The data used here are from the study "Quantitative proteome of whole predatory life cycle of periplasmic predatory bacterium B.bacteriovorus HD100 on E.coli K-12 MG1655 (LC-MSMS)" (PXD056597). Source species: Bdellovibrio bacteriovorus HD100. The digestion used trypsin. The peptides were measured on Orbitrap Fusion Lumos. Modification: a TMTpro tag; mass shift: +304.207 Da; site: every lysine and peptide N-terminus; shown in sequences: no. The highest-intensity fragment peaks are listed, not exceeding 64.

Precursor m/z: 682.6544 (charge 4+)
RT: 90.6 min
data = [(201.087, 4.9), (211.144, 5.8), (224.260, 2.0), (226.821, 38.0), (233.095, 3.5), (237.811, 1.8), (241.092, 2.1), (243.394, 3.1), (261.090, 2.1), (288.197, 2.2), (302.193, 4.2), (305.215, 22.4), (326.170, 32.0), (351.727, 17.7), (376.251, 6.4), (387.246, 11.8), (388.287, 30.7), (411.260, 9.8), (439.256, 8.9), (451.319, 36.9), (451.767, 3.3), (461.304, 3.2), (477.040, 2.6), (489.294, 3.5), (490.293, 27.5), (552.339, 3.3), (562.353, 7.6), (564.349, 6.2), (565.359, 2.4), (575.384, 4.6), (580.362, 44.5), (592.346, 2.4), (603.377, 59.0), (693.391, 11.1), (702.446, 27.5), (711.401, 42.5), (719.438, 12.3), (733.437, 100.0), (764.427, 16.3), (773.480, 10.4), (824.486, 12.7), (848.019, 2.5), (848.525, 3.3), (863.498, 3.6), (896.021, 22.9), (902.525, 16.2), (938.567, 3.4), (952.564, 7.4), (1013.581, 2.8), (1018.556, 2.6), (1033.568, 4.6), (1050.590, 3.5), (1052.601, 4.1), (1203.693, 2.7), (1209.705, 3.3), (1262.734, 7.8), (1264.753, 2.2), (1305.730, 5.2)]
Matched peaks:
b8^2	733.437
b3	603.377
y2	580.362
y3	711.401
y1	451.319
int PLD	326.170
b4	702.446
b2	490.293
b11^2	896.021
cleaved tag	305.215
int AEMK	764.427
b6	902.525
y4	824.486
y3-H2O	693.391
b5	773.480
int PLDI	439.256
y8	1262.734
y2-H2O	562.353
b12^2	952.564
b1	376.251
int MK	564.349
int PL	211.144
int AE	201.087
b7	1033.568
a3	575.384
y6	1052.601
int EM-CO	233.095
int PLDIL	552.339
y9^2 13C	848.525
y12^2	1013.581
y9^2	848.019
int EM	261.090
Assignment: ANLVAEMKPLDILMEK
Chance of being right: 99%
Other candidates: n/a
Chemical formula: C104[13C]21H214N22[15N]6O33S2 | Monoisotopic mass: 2726.5896 Da | Matched intensity: 76% | Bonds covered: 14 of 15 | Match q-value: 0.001 | Protein match: Poxvirus G6 (Bd3605, Q6MHE4) | Species: Bdellovibrio bacteriovorus | Observed mass: 2726.588 Da